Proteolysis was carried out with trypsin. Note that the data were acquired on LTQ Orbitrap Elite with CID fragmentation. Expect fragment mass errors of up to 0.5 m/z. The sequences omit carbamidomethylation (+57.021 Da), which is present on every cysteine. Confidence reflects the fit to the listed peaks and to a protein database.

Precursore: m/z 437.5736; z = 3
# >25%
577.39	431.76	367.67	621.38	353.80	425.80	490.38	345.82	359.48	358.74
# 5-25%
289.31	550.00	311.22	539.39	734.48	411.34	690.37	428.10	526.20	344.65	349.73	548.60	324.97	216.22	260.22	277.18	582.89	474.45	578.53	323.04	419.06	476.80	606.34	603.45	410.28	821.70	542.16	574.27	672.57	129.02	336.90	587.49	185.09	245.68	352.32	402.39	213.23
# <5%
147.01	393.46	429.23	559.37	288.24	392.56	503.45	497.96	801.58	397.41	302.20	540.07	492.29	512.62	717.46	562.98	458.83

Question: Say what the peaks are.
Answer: 260.22 y2; 490.38 y4; 577.39 y5; 289.31 y5 2+; 690.37 y6; 345.82 y6 2+; 410.28 y7 2+; 548.60 y9 2+; 216.22 b2; 492.29 b4; 621.38 b5; 311.22 b5 2+; 734.48 b6; 367.67 b6 2+; 411.34 b7 2+; 476.80 b8 2+; 526.20 b9 2+; 582.89 b10 2+; 559.37 y5-H2O; 539.39 y9-H2O 2+; 717.46 b6-NH3; 358.74 b6-H2O 2+; 359.48 y3 or b6-NH3 2+; 431.76 precursor-H2O 3+; 578.53 y5 isotope

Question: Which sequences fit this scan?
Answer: SKFEELSMVLK
Posterior probability: 99%